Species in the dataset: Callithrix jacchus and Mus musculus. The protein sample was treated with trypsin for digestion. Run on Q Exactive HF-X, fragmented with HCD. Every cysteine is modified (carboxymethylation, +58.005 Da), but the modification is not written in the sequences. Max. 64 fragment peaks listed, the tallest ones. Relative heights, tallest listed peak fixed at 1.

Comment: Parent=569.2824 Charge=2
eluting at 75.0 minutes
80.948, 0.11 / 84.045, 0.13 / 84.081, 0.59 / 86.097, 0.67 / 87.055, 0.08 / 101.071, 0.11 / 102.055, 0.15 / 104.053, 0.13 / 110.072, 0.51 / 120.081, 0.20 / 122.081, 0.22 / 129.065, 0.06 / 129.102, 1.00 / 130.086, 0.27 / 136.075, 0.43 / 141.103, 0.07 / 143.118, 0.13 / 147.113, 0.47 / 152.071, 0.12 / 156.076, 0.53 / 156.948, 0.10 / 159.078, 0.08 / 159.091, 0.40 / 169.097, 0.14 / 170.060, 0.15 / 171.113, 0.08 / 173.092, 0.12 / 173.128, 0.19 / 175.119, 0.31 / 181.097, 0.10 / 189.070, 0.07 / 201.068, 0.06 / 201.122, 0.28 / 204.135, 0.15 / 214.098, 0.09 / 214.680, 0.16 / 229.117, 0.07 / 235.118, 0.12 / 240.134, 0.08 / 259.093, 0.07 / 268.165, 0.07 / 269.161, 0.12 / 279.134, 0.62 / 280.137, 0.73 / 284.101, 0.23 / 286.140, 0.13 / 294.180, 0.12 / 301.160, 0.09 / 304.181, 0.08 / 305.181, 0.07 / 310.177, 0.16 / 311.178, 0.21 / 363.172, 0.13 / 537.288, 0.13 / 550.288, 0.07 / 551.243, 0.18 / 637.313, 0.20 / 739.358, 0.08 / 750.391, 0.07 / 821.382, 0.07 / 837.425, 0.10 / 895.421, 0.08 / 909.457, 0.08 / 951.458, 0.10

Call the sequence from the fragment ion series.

With a charge of 2+, the precursor at m/z 569.2824 amounts to 1136.550 Da as a neutral molecule.

The y series is read from the C-terminus and starts from water plus a proton (19.018):
y1 147.113: +128.095 = K
y2 204.135: +57.022 = G
y3 305.181: +101.046 = T
y 550.288: +245.107 = residues not identified by this step
y 637.313: +87.025 = S
y 750.391: +113.078 = L/I
y 837.425: +87.034 = S
y 951.458: +114.033 = N
From the final y ion to the full peptide (MH+): 186.10 = W

Partial sequence: WNSLS[245.107 Da]TGK. Leu and Ile weigh the same, so both are written L.

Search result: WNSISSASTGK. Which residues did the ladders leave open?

245.107 Da is SAS, whose residues add up to 245.101.
The whole peptide comes to 1136.546 Da, against 1136.550 measured.

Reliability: firm
Ion assignments:
147.113,y1
204.135,y2
305.181,y3
550.288,y6
637.313,y7
750.391,y8
837.425,y9
951.458,y10
129.102,y1-H2O
130.086,y1-NH3
284.101,b2-NH3
84.081,imm. K-NH3
86.097,imm. L/I
87.055,imm. N
159.091,imm. W